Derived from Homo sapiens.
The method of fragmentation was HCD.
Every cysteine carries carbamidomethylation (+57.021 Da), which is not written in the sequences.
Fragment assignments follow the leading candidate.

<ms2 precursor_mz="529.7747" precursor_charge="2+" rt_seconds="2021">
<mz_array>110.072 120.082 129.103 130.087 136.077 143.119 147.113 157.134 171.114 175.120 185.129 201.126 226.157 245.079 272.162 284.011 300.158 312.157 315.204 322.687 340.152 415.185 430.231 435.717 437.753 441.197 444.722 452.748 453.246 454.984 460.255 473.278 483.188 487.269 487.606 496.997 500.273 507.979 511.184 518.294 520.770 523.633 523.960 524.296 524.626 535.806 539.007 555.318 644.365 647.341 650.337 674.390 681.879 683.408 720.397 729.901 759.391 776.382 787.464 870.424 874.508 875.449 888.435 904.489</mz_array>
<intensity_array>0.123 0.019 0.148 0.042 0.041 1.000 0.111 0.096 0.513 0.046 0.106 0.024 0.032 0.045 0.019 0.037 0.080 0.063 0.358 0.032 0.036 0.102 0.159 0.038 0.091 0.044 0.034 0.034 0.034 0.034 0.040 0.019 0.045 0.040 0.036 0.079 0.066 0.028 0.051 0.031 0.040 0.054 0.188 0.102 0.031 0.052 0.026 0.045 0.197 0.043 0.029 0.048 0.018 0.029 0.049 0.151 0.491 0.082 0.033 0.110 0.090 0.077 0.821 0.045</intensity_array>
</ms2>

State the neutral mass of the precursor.
1057.535 Da = 2 × (m/z − 1.00728).

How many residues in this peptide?
10 residues long.

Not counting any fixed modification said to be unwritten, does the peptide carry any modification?
No, none.

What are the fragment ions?
- 129.10: y1-H2O
- 130.09: y1-NH3
- 143.12: a2
- 147.11: y1
- 171.11: b2
- 201.13: y2-NH3
- 245.08: int. ED
- 272.16: a3
- 300.16: b3
- 315.20: y3
- 322.69: y6++
- 415.19: b4
- 430.23: y4
- 435.72: y8-H2O++
- 444.72: y8++
- 520.77: precursor-H2O++
- 644.37: y6
- 759.39: y7
- 870.42: y8-H2O
- 888.44: y8

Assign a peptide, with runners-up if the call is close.
GIEDITDPAK
Chance of being right: 99%
Next best: none close

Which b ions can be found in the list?
b2, b3 and b4.

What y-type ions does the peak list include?
y1, y3, y4, y6, y7 and y8.

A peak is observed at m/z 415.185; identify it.
m/z 415.185: b4, the first 4 residues (GIED), charge 1+.